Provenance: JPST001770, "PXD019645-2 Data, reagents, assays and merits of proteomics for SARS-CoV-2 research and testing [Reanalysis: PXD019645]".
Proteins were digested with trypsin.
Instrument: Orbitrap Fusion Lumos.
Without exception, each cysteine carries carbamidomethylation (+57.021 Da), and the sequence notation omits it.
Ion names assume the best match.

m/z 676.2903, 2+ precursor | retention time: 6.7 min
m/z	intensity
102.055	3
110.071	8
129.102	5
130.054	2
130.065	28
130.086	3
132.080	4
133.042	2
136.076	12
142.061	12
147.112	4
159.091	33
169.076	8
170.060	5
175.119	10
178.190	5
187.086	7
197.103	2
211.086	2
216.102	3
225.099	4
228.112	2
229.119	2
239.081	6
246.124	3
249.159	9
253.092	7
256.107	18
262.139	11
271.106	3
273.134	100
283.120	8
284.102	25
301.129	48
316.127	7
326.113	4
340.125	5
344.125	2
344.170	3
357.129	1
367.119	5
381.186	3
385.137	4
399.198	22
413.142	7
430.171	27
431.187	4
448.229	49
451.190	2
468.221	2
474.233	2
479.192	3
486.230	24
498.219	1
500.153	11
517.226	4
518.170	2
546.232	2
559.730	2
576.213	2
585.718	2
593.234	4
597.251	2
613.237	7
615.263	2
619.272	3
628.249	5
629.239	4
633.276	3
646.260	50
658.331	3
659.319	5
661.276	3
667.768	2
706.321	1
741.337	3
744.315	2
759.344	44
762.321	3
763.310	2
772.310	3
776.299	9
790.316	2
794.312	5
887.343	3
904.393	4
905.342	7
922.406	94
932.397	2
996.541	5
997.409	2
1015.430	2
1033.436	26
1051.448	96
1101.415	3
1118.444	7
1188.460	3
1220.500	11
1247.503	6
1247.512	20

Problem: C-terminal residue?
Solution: K, lysine.

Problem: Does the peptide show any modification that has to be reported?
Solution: No, none to report.

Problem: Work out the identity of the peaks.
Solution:
m/z 147.112: y1 +K
m/z 262.139: y2 +D
m/z 399.198: y3 +H
m/z 486.230: y4 +S
m/z 646.260: y5 +C
m/z 759.344: y6 +I
m/z 922.406: y7 +Y
m/z 1051.448: y8 +E
m/z 619.272: y9^2 +W
m/z 301.129: b2 +NW
m/z 430.171: b3 +E
m/z 593.234: b4 +Y
m/z 706.321: b5 +I
m/z 129.102: y1-H2O
m/z 130.086: y1-NH3
m/z 381.186: y3-H2O
m/z 468.221: y4-H2O
m/z 628.249: y5-H2O
m/z 629.239: y5-NH3
m/z 741.337: y6-H2O
m/z 904.393: y7-H2O
m/z 1033.436: y8-H2O
m/z 517.226: y8-H2O^2
m/z 1220.500: y9-NH3
m/z 283.120: b2-H2O
m/z 284.102: b2-NH3
m/z 413.142: b3-NH3
m/z 576.213: b4-NH3
m/z 273.134: a2
m/z 197.103: int(SH-CO)
m/z 225.099: int(SH)
m/z 253.092: int(HD)
m/z 316.127: int(WE)
m/z 340.125: int(SHD)
m/z 479.192: int(WEY)
m/z 500.153: int(CSHD)
m/z 102.055: imm(E)
m/z 110.071: imm(H)
m/z 133.042: imm(C(cam))
m/z 136.076: imm(Y)
m/z 159.091: imm(W)

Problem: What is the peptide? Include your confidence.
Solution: NWEYICSHDK (near certain, 99%)

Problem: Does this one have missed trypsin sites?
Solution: Missed sites: 0.